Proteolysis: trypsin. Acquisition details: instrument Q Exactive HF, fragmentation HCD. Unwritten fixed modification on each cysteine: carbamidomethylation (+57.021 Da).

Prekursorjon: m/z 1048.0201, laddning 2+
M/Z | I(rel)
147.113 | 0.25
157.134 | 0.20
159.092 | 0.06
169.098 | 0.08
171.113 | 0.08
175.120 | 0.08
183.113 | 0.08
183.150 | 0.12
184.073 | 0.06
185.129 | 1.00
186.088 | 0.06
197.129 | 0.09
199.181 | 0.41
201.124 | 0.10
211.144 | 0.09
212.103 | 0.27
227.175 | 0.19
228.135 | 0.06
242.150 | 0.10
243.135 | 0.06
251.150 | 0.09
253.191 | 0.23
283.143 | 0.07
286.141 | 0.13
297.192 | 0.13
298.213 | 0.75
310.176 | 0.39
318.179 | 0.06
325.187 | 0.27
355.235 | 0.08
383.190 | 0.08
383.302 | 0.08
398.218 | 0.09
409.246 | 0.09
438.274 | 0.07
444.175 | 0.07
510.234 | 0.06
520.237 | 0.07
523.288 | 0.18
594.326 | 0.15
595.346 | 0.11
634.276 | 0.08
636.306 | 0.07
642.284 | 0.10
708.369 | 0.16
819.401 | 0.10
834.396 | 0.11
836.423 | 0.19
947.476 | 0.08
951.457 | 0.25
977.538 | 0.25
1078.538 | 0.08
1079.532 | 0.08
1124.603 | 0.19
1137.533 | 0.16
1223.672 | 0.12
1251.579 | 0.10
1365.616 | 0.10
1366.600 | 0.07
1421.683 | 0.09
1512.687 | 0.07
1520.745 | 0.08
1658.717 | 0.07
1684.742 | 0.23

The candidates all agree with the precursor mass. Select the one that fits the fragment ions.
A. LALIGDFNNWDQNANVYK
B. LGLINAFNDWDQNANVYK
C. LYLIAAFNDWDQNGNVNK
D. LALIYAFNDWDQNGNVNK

LALIGDFNNWDQNANVYK, candidate A.

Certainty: 99%
Labelled peaks: 147.11 -> y1, 157.13 -> a2, 159.09 -> Imm-W, 171.11 -> IG internal, 185.13 -> b2, 186.09 -> NA internal, 286.14 -> IGD internal, 298.21 -> b3, 310.18 -> y2, 355.24 -> ALIG internal, 409.25 -> y3, 523.29 -> y4, 594.33 -> y5, 708.37 -> y6, 819.40 -> y7-NH3, 836.42 -> y7, 951.46 -> y8, 1137.53 -> y9, 1251.58 -> y10, 1365.62 -> y11, 1512.69 -> y12, 1684.74 -> y14
Probable second peptide in the scan: LIESNDTVVFPEGVTFTVK [z=2] - 227.18 -> b2, 595.35 -> y5, 977.54 -> y9, 1124.60 -> y10, 1223.67 -> y11